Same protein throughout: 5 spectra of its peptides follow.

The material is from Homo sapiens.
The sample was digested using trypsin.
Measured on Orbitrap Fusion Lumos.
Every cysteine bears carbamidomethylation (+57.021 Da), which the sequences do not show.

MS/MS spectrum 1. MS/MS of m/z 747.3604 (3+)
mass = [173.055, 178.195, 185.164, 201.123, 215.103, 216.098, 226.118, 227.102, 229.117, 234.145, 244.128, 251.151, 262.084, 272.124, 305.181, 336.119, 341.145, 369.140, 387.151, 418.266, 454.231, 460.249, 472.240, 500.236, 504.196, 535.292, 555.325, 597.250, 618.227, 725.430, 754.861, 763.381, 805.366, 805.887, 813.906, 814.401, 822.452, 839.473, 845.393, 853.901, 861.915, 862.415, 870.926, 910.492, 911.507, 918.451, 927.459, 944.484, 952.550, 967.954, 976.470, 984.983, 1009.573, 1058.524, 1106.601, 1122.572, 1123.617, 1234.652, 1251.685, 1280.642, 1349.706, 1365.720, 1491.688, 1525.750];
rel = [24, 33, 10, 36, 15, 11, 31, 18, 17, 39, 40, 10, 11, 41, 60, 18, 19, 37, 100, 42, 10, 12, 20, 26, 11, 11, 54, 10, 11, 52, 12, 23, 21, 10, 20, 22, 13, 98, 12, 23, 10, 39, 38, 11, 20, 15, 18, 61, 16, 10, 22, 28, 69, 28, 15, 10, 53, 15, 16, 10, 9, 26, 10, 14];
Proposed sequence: N[Deamidated]GVDINTCNQNGLNGLHLASK
Match probability: 0.95
Assignments:
173.055 b2+
201.123 y4-NH3++
215.103 int. VD
216.098 int. NT
229.117 int. DI
234.145 y2+
244.128 a3+
251.151 int. LH
262.084 int. TC
272.124 b3+
305.181 y3+
369.140 b4-H2O+
387.151 b4+
418.266 y4+
472.240 a5+
500.236 b5+
555.325 y5+
597.250 b6-NH3+
725.430 y7+
754.861 y14-NH3++
763.381 y14++
813.906 y15++
814.401 y15++ isotope
822.452 y8-NH3+
839.473 y8+
861.915 y16-H2O++
862.415 y16-NH3++
870.926 y16++
918.451 y17-H2O++
927.459 y17++
952.550 y9+
976.470 y18-NH3++
984.983 y18++
1009.573 y10+
1106.601 y11-NH3+
1123.617 y11+
1234.652 y12-NH3+
1251.685 y12+
1365.720 y13+
1525.750 y14+

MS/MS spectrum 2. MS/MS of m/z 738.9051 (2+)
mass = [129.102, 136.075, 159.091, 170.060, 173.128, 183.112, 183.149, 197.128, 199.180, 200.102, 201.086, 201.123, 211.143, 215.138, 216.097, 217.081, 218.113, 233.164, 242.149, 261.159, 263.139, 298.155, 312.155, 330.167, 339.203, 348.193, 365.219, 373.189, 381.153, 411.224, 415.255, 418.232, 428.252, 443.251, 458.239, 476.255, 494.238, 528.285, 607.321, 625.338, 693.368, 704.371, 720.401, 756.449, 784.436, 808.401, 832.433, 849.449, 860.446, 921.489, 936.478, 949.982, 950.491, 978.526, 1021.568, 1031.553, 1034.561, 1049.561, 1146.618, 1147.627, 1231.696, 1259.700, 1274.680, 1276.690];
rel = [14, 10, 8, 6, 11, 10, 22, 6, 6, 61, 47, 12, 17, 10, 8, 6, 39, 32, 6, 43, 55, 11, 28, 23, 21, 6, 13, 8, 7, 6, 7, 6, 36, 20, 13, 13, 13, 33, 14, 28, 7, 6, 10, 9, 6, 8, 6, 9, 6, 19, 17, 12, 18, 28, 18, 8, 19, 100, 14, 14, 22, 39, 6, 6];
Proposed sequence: ISEILLDHGAPIQA
Match probability: 0.99
Assignments:
173.128 a2+
183.112 b2-H2O+
183.149 int. PI-CO
200.102 y2-H2O+
201.086 y2-NH3+
201.123 b2+
211.143 int. PI
217.081 int. SE
218.113 y2+
242.149 int. IQ
312.155 b3-H2O+
330.167 b3+
339.203 int. PIQ
381.153 int. DHGA
411.224 y4-NH3+
415.255 a4+
428.252 y4+
443.251 b4+
693.368 y7+
756.449 a7+
784.436 b7+
808.401 y8+
978.526 b9+
1021.568 a10+
1031.553 b10-H2O+
1034.561 y10+
1049.561 b10+
1146.618 b11+
1147.627 b11+ isotope
1259.700 b12+
1276.690 y12+

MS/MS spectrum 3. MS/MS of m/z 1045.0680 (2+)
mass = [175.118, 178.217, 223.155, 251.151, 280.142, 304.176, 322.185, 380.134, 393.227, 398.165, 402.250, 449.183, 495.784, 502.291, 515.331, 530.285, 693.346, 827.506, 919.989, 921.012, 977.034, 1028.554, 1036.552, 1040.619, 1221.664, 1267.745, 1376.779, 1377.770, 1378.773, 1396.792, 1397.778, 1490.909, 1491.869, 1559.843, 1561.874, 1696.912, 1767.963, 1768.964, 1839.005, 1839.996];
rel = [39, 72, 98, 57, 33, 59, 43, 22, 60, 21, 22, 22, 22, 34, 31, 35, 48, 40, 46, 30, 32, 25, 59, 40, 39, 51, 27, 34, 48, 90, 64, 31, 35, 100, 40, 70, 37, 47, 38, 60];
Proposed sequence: HIAAHYENLNVAQLLLNR
Match probability: 0.99
Assignments:
175.118 y1+
223.155 a2+
251.151 b2+
280.142 int. AAH
304.176 b3-H2O+
322.185 b3+
393.227 b4+
402.250 y3+
502.291 a5+
515.331 y4+
530.285 b5+
693.346 b6+
827.506 y7+
919.989 y16++
1036.552 p-NH3++
1040.619 y9+
1267.745 y11+
1378.773 y12-H2O+
1396.792 y12+
1559.843 y13+
1696.912 y14+
1767.963 y15+
1768.964 y15+ isotope
1839.005 y16+
1839.996 y16+ isotope

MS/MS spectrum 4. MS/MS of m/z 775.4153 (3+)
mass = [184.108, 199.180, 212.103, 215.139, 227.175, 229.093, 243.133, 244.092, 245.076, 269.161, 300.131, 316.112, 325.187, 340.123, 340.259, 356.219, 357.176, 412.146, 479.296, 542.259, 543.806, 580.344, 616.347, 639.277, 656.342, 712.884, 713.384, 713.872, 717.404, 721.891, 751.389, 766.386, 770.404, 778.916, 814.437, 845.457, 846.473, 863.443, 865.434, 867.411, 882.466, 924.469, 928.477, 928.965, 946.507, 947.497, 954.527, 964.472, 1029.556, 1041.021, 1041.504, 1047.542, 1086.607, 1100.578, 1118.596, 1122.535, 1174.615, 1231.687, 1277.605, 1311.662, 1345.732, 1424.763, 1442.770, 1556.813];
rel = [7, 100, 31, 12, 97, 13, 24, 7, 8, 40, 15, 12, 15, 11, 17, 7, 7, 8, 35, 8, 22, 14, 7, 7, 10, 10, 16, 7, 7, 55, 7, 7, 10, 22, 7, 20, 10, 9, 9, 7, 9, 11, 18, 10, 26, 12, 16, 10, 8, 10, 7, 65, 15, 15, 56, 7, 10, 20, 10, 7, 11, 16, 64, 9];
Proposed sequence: LLLENNANPNLATTAGHTPLHI
Match probability: 0.99
Assignments:
184.108 int. NP-CO
199.180 a2+
212.103 int. NP
215.139 int. LE-CO
227.175 b2+
229.093 int. NN
243.133 int. LE
244.092 int. EN
269.161 y2+
300.131 int. NNA
325.187 int. PNL
340.259 b3+
356.219 int. LLE
357.176 int. LEN
479.296 y4+
580.344 y5+
616.347 y12++
712.884 y14-H2O++
713.384 y14-NH3++
717.404 y6+
721.891 y14++
751.389 b7-NH3+
770.404 y15-NH3++
778.916 y15++
814.437 y16++
845.457 y8+
865.434 b8-NH3+
882.466 b8+
928.477 y18++
946.507 y9+
1029.556 y10-H2O+
1041.021 y20-NH3++
1100.578 y11-H2O+
1118.596 y11+
1231.687 y12+
1345.732 y13+
1424.763 y14-H2O+
1442.770 y14+
1556.813 y15+

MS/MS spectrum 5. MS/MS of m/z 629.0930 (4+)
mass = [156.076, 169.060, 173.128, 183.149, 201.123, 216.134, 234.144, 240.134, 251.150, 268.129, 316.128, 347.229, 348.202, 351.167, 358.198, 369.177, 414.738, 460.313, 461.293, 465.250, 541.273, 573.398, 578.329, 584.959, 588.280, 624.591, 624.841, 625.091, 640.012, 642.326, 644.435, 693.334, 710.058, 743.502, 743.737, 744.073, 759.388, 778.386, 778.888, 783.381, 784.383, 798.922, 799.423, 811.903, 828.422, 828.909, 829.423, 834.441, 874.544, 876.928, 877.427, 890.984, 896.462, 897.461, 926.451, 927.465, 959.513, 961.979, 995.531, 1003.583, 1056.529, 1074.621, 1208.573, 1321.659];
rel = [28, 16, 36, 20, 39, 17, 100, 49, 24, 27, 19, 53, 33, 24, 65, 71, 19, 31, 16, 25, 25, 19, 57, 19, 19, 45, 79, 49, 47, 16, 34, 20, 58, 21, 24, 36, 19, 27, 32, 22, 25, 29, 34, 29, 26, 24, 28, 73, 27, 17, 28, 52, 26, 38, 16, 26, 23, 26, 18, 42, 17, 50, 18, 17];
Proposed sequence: QGVTPLHLAAQEGHAEMVALLLSK
Match probability: 0.99
Assignments:
169.060 b2-NH3+
173.128 int. VT-CO
201.123 int. VT
216.134 y2-H2O+
234.144 y2+
251.150 int. LH
268.129 b3-NH3+
347.229 y3+
348.202 int. PLH
358.198 b7-H2O++
369.177 b4-NH3+
414.738 b8-H2O++
460.313 y4+
465.250 b5-H2O+
573.398 y5+
578.329 b6-H2O+
624.591 p-H2O++++
624.841 p-NH3++++
625.091 p-NH3++++ isotope
640.012 y18+++
644.435 y6+
710.058 y20+++
743.502 y7+
743.737 y21+++
744.073 y21+++ isotope
798.922 y15++
799.423 y15++ isotope
811.903 b16-NH3++
834.441 y16++
874.544 y8+
876.928 b17-H2O++
877.427 b17-NH3++
890.984 y17++
959.513 y18++
961.979 b19-H2O++
1003.583 y9+
1074.621 y10+

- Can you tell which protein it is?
  Ankyrin-1 (ANK1, P16157).